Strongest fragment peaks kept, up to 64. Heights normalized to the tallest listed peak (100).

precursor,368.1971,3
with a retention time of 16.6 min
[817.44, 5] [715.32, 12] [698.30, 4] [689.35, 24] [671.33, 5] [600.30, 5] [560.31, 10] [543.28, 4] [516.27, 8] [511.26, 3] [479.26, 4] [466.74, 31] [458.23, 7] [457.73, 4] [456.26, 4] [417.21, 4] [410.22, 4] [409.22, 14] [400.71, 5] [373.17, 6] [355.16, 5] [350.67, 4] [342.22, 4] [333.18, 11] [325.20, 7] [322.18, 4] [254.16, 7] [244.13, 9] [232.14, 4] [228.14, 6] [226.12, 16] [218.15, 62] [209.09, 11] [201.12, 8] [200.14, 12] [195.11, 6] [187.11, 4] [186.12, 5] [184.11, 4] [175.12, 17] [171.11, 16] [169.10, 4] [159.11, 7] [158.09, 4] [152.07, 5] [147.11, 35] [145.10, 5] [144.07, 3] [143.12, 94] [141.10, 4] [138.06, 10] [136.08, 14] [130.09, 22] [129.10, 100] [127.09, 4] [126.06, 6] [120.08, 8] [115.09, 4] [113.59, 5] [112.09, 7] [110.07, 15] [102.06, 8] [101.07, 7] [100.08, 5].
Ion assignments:
102.06  imm(E)
129.10  y1-H2O
130.09  y1-NH3
143.12  a2
147.11  y1
171.11  b2
200.14  y2-H2O
201.12  y2-NH3
218.15  y2
228.14  NL internal
244.13  DK internal
333.18  y3
355.16  DKE-H2O internal
373.17  DKE internal
400.71  y7-NH3 2+
409.22  y7 2+
457.73  y8-H2O 2+
458.23  y8-NH3 2+
466.74  y8 2+
516.27  y9 2+
543.28  b5
560.31  y5
671.33  y6-H2O
689.35  y6
817.44  y7
Candidate peptides:
1. AVDKENLDAK (prob. 0.99)
PTMs: none
Intensity explained: 67%
Bond coverage: 8 of 9
Species: Homo sapiens

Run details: The analysed material came from Homo sapiens. The sample: strain: HEK293T; medium: DMEM with 10% fetal calf serum and 2 mM glutamine; method: Q Exactive, HCD, label-free. Enzyme: trypsin. Fragmentation type: HCD.